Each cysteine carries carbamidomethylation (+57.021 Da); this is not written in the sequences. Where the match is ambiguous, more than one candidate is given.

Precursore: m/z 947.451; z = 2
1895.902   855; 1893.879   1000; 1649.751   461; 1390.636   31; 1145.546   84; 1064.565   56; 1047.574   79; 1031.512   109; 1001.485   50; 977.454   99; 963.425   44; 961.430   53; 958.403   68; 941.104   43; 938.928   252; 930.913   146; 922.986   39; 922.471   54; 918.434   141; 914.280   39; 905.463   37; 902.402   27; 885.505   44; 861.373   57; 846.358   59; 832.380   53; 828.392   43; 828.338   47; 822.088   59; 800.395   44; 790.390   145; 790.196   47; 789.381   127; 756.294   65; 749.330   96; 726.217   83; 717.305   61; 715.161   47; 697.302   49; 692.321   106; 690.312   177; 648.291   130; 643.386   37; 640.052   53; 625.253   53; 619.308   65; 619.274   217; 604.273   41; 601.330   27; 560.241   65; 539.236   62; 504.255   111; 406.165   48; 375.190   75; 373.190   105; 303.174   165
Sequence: MIQM[Oxidation]QTNLEVADNSGAR, probability 90%
PTMs: oxidation on M4
Chemical formula: C75H128N24O29S2
Monoisotopic mass: 1892.8720 Da
Bond coverage: 11 of 16
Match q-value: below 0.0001
Source protein: Large ribosomal subunit protein uL14 (rplN, B8H4E4)
Residues: 1-17
Protein's organism: Caulobacter vibrioides
Order taken from the database: M1-I2, M4-Q5, N13-S14, G15-R17
What each peak is: {"y3": 303.174, "b3": 373.190, "y5": 504.255, "y6": 619.274, "b5": 648.291, "y7": 690.312, "b6": 749.330, "y8": 789.381, "b7-NH3": 846.358, "y9": 918.434, "p-NH3^2": 938.928, "y10": 1031.512, "y11": 1145.546, "b12": 1390.636, "y15": 1649.751, "p": 1893.879}

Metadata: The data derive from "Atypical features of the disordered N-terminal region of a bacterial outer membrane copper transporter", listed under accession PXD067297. The origin of the sample is Caulobacter vibrioides NA1000. Sample conditions: strain: NA1000; medium: PYE. Digestion enzyme: trypsin. Instrument | timsTOF Pro.